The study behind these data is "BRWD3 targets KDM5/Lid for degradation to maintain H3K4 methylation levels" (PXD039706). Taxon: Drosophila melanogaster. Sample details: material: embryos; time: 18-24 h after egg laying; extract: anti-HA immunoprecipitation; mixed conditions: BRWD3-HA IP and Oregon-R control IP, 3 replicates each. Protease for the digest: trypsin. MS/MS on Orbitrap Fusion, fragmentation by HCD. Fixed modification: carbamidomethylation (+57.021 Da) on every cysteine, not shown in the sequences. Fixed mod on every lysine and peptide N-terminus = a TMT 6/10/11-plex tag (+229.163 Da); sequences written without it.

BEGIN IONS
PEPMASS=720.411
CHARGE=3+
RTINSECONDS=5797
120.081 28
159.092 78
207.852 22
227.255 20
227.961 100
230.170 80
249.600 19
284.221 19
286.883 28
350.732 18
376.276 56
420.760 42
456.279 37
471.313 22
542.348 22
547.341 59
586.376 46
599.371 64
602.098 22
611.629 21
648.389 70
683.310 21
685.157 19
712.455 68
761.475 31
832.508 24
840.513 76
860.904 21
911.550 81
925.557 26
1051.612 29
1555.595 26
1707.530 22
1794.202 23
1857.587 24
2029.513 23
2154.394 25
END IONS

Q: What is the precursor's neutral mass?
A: With 1.00728 as the proton mass, (m/z − 1.00728) × 3 = 2158.211 Da.

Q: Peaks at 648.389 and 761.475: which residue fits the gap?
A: The step is 113.086; leucine or isoleucine (L/I) has residue mass 113.084 and matches it.

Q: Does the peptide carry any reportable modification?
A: No, none to report.

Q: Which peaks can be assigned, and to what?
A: 376.276 y1 +K; 547.341 y3 +GN; 648.389 y4 +T; 761.475 y5 +L; 832.508 y6 +A; 471.313 b2 +LQ; 542.348 b3 +A; 599.371 b4 +G; 712.455 b5 +I; 840.513 b6 +Q; 911.550 b7 +A; 159.092 imm(W); 230.170 cleaved tag

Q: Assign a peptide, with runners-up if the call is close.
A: LQAGIQAWTEALTGNK
Estimated confidence: confident
Lower-ranked matches: none found